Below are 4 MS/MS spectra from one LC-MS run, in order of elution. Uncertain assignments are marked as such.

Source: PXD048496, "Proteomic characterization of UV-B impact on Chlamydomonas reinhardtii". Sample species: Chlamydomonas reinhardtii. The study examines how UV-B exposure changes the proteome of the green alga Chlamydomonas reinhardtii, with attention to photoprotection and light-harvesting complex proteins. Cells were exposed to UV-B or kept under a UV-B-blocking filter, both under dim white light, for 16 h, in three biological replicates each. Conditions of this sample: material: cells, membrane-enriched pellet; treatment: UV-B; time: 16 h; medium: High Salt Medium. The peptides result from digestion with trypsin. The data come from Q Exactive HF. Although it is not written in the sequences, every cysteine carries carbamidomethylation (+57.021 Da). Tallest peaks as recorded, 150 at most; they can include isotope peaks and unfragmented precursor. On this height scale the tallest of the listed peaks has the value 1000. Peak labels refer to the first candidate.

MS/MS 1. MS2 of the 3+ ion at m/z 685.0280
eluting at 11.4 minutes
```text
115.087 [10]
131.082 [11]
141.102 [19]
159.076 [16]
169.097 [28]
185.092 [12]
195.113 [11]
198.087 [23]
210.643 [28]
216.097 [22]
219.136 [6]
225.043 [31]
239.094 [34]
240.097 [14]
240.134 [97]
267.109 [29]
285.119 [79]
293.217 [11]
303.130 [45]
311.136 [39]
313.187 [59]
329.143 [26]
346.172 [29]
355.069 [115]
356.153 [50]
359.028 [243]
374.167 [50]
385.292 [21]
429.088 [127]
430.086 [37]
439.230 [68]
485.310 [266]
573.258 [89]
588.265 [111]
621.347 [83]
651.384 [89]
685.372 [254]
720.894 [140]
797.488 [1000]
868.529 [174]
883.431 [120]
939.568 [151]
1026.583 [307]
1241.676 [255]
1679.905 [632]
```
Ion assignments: 131.082 is a2; 141.102 is internal AP-28; 159.076 is b2; 169.097 is internal AP; 185.092 is internal PS; 198.087 is b3-18; 216.097 is b3; 240.134 is internal APA; 285.119 is b4-18; 303.130 is b4; 313.187 is internal PSK; 346.172 is a5; 356.153 is b5-18; 374.167 is b5; 439.230 is internal PAAAGA; 485.310 is y5; 621.347 is y14^2; 720.894 is y17^2; 797.488 is y8; 868.529 is y9; 939.568 is y10; 1241.676 is y14; 1679.905 is y20
Best hit: ASGSAPAAAGASGASAAPSKPAAVK (90%)
Modified residues: none
Explained intensity: 65%
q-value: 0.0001
Protein's organism: Chlamydomonas reinhardtii

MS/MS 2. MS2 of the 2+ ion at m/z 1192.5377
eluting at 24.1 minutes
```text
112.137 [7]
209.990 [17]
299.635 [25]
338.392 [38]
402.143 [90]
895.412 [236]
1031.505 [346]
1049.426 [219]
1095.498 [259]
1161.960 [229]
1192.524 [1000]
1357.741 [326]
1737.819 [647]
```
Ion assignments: 402.143 is b4-18; 895.412 is y8; 1031.505 is y10-64; 1095.498 is y10; 1737.819 is y16
Best hit: NASM(ox)QVSDNLNVAEGENSTM(ox)LK (60%)

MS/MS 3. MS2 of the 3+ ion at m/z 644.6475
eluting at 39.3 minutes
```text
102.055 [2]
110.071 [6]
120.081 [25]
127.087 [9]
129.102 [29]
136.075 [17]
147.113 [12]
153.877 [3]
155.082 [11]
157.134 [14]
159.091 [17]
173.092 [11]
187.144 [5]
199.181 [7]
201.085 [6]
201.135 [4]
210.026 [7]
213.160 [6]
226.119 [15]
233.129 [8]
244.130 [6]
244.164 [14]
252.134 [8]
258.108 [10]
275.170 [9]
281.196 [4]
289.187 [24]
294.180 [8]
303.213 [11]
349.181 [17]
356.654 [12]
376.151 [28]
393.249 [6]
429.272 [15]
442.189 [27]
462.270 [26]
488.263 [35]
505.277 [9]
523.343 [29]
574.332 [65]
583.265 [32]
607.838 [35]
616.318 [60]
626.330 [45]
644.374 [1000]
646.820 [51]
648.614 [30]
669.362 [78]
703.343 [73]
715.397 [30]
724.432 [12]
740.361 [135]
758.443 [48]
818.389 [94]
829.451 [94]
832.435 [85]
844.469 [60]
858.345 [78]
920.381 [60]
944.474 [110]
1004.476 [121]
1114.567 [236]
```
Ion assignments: 110.071 is imm. H; 120.081 is imm. F; 129.102 is y1-18; 147.113 is y1; 155.082 is b2-18; 173.092 is b2; 226.119 is internal AGP; 294.180 is y2; 488.263 is y4; 616.318 is y5; 715.397 is y6; 944.474 is y8; 1114.567 is y10
Best hit: TAGPATDGFGLDNVQGHFK (90%)
Modified residues: none
Explained intensity: 19%
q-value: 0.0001
Protein's organism: Chlamydomonas reinhardtii

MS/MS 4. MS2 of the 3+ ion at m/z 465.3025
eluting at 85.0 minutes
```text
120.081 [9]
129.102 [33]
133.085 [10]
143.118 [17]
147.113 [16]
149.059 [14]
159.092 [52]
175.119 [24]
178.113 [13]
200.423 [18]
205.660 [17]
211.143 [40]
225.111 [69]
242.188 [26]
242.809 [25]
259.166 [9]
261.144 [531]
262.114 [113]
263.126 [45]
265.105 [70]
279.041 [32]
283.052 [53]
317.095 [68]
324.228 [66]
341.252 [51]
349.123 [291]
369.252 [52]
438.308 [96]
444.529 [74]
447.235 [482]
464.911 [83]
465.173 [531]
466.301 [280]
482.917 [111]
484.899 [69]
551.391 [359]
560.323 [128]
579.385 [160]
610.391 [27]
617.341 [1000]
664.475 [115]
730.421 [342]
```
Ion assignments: 129.102 is y1-18; 147.113 is y1; 159.092 is imm. W; 211.143 is b4-17^2; 242.188 is b2; 324.228 is b3-17; 341.252 is b3; 438.308 is b4; 447.235 is y4; 551.391 is b5; 560.323 is y5; 617.341 is y6; 664.475 is b6; 730.421 is y7
Best hit: IKVPLILGIWGGK (99%)
Modified residues: none
Explained intensity: 50%
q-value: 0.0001